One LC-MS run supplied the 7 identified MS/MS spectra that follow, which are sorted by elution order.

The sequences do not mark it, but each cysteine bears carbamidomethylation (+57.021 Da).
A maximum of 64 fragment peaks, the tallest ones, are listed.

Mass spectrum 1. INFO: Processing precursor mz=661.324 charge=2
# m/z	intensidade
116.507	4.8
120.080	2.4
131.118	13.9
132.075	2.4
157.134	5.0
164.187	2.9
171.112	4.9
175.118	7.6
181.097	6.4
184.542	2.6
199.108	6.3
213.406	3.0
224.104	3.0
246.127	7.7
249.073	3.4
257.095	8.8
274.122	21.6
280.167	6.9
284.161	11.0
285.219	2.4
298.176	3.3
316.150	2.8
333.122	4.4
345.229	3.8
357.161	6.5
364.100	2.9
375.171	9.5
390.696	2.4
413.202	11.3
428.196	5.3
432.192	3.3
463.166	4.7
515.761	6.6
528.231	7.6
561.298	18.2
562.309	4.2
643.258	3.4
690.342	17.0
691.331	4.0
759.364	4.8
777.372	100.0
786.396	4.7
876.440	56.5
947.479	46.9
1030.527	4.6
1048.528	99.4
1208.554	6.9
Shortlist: {"LCTAVSESEVAR": "99%"}
Chemical formula: C53H92N16O21S
Source protein: Mitochondrial-processing peptidase subunit beta (Pmpcb, Q03346)
Protein's organism: Rattus norvegicus
Ion assignments:
mz,ion
777.372,y7
1048.528,y10
876.440,y8
947.479,y9
274.122,b2
561.298,y5
690.342,y6
375.171,b3
246.127,a2
175.118,y1
1208.554,y11
515.761,y10-18^2
357.161,b3-18
428.196,b4-18
171.112,int(AV)
759.364,y7-18
333.122,int(CTA)
432.192,int(CTAV)
316.150,int(VSE)

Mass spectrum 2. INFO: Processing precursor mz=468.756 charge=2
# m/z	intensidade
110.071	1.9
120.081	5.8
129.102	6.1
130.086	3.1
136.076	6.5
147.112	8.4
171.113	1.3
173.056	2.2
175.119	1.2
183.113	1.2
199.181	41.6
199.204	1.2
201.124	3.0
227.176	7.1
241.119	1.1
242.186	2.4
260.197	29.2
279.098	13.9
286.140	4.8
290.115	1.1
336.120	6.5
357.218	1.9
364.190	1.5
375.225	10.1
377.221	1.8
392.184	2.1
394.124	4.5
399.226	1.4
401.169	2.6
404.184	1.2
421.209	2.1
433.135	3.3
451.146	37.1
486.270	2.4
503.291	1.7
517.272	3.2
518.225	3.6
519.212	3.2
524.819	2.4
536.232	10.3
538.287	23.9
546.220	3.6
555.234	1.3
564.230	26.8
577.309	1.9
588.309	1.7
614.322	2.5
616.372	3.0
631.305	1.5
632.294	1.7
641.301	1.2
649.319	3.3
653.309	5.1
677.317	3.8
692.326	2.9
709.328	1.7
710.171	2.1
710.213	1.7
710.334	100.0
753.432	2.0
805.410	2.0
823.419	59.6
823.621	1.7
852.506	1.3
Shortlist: {"ILGDYDIK": "99%"}
Chemical formula: C43H69N9O14
Source protein: Synapsin-2 (Syn2, Q63537)
Protein's organism: Rattus norvegicus
Ion assignments:
mz,ion
710.334,y6
823.419,y7
199.181,a2
451.146,int(GDYD)
260.197,y2
538.287,y4
279.098,int(DY)
375.225,y3
147.112,y1
227.176,b2
336.120,int(GDY)
136.076,immonium Y
129.102,y1-18
653.309,y5
286.140,int(LGD)
394.124,int(DYD)
677.317,b6
649.319,a6
130.086,y1-17
692.326,y6-18
242.186,y2-18
173.056,int(GD)
392.184,int(YDI)
805.410,y7-18
357.218,y3-18
399.226,b4
171.113,int(LG)

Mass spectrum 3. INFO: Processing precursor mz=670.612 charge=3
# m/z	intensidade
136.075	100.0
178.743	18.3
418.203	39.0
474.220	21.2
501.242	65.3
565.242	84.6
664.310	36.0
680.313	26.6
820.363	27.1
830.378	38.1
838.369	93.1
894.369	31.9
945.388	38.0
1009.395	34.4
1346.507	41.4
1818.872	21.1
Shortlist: {"KSYWDSAYDDDVM[Oxidation]ENR": "90%"}
Chemical formula: C85H120N22O33S
Source protein: Sorting nexin-17 (Snx17, Q6AYS6)
Protein's organism: Rattus norvegicus
Ion assignments:
mz,ion
136.075,immonium Y
838.369,b7
565.242,y4
501.242,y4-64
1346.507,b11
418.203,y3
945.388,y8-64
664.310,y5
1009.395,y8
894.369,y7
820.363,b7-18
680.313,b5

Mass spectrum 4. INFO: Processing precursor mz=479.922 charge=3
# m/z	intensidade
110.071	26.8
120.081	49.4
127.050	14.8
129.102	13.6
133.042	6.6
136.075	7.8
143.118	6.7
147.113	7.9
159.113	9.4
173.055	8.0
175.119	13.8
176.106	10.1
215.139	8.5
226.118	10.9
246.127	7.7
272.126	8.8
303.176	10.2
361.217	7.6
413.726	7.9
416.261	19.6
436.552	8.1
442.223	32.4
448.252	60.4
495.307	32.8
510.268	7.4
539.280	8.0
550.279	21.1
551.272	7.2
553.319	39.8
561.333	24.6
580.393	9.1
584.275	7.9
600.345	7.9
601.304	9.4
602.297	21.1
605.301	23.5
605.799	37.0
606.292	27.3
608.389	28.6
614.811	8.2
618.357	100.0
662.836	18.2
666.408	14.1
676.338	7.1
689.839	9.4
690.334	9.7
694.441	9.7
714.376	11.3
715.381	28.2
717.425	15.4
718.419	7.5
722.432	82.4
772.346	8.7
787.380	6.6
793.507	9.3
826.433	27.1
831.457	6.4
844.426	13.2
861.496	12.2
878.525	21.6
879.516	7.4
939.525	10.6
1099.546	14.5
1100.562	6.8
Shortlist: {"LPQCLCIHLQR": "99%"}
Chemical formula: C61H104N20O16S2
Source protein: Ubiquitin carboxyl-terminal hydrolase 30 (Usp30, D3ZPG5)
Protein's organism: Rattus norvegicus
Ion assignments:
mz,ion
553.319,y4
605.799,y9-17^2
442.223,y10^3
826.433,y6
110.071,immonium H
550.279,y8^2
416.261,y3
662.836,y10^2
1099.546,y8
666.408,y5
175.119,y1
939.525,y7
303.176,y2
772.346,b6
413.726,y6^2
133.042,immonium C(cam)

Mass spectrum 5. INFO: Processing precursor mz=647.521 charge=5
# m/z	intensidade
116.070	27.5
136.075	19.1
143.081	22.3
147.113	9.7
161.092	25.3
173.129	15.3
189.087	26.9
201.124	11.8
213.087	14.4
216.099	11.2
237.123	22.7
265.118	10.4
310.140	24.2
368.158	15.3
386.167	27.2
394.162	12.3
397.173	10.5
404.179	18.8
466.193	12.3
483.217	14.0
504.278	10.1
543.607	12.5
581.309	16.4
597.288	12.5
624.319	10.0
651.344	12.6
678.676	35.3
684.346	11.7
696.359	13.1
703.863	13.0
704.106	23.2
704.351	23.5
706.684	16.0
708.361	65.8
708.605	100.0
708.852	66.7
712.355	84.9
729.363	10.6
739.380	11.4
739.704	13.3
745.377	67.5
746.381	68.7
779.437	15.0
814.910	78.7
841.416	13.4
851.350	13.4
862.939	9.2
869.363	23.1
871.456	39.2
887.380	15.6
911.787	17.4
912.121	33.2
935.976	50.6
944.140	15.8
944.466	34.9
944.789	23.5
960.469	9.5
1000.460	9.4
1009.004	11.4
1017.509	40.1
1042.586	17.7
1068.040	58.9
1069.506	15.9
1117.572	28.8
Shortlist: {"STGGTPPDSSLVTYELHSRPEQDKFSQAAK": "99%"}
Chemical formula: C139H217N39O50
Source protein: Dynactin subunit 2 (Dctn2, Q6AYH5)
Protein's organism: Rattus norvegicus
Ion assignments:
mz,ion
712.355,y18^3
814.910,y14^2
746.381,y13^2
745.377,y19^3
1068.040,y18^2
935.976,y16^2
1017.509,y17^2
871.456,y15^2
678.676,y17^3
912.121,y24^3 13C
1117.572,y19^2
386.167,b5-18
189.087,b2
161.092,a2
310.140,int(PPD)
869.363,b10-18
237.123,int(TY-28)
143.081,int(AA)
136.075,immonium Y
404.179,b5
911.787,y24^3
581.309,y15^3
944.140,y25^3
887.380,b10
779.437,y7
213.087,int(PD)
483.217,b6-18
651.344,y6
543.607,y14^3
597.288,int(PPDSSL)
394.162,int(TYE)
201.124,y2-17
1009.004,y17-17^2
216.099,int(SQ)
397.173,int(PPDS)
265.118,int(TY)
504.278,y5
624.319,y16^3
147.113,y1
1000.460,b11
862.939,y15-17^2

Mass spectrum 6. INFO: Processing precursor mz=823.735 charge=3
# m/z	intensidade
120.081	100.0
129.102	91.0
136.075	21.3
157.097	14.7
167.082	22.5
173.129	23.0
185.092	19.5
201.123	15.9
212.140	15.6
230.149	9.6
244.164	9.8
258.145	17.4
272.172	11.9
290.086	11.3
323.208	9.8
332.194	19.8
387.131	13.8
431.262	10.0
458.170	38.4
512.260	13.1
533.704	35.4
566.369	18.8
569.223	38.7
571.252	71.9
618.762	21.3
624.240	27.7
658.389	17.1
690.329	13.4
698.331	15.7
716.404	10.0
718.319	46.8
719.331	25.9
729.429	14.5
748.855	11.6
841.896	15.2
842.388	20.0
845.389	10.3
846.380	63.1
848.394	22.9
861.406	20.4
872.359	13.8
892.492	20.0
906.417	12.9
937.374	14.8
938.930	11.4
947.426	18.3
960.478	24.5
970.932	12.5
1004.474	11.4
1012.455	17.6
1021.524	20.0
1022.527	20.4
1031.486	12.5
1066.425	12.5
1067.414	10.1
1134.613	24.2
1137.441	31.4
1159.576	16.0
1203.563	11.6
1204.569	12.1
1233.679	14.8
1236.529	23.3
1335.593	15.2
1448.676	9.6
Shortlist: {"NHQEDPSEEAVVLEYANLVGQK": "99%"}
Chemical formula: C106H165N29O39
Source protein: Arginyl-tRNA--protein transferase 1 (Ate1, A0A8I6AL43)
Protein's organism: Rattus norvegicus
Ion assignments:
mz,ion
129.102,y1-18
569.223,b10^2
533.704,b9^2
1137.441,b10
624.240,b5
1134.613,y10
1236.529,b11
136.075,immonium Y
618.762,b11^2
1022.527,y9 13C
892.492,y8
1021.524,y9
332.194,y3
258.145,y2-17
658.389,y6
1335.593,b12
937.374,b8
1233.679,y11
729.429,y7
906.417,b16^2
1066.425,b9
431.262,y4
1448.676,b13

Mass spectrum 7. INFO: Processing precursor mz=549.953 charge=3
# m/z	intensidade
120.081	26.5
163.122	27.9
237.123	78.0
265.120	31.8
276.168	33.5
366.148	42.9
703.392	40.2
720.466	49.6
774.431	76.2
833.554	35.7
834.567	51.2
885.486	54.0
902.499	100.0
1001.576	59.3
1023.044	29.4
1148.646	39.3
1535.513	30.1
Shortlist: {"[Gln->pyro-Glu]-QAVSMFVQAVEEAKK": "90%"}
Chemical formula: C73H118N18O23S
Source protein: Alpha-aminoadipic semialdehyde dehydrogenase (Aldh7a1, Q64057)
Protein's organism: Rattus norvegicus
Ion assignments:
mz,ion
902.499,y8
774.431,y7
1001.576,y9
885.486,y8-17
366.148,int(SMF)
703.392,y6
1148.646,y10
265.120,b3-17
120.081,immonium F

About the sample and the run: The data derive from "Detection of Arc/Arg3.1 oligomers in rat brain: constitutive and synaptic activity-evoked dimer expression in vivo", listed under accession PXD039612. Source species: Rattus norvegicus. Protease: trypsin. These are HCD spectra acquired on Orbitrap Exploris 480.